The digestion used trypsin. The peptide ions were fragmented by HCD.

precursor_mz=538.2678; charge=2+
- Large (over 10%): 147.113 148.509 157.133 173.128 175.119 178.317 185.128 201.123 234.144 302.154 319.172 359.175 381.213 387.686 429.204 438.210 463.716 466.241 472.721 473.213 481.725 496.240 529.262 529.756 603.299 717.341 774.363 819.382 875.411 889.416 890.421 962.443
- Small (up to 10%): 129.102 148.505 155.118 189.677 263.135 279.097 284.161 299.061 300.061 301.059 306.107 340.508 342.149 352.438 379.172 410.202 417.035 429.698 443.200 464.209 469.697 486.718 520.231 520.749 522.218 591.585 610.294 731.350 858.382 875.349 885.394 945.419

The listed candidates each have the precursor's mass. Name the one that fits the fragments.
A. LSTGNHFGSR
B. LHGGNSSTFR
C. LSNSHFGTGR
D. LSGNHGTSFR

Answer: A (LSTGNHFGSR). Series b and y, matched ions: 15 for A, 3 for B, 6 for C and 6 for D.

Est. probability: 99%
Ion assignments: 173.128 -> a(2); 175.119 -> y(1); 201.123 -> b(2); 284.161 -> b(3)-H2O; 302.154 -> y(5)^2; 319.172 -> y(3); 359.175 -> y(6)^2; 379.172 -> y(7)-NH3^2; 387.686 -> y(7)^2; 429.204 -> y(8)-H2O^2; 429.698 -> y(8)-NH3^2; 438.210 -> y(8)^2; 466.241 -> y(4); 472.721 -> y(9)-H2O^2; 473.213 -> y(9)-NH3^2; 481.725 -> y(9)^2; 529.262 -> p-H2O^2; 529.756 -> p-NH3^2; 603.299 -> y(5); 610.294 -> b(6); 717.341 -> y(6); 774.363 -> y(7); 858.382 -> y(8)-NH3; 875.411 -> y(8); 945.419 -> y(9)-NH3; 962.443 -> y(9)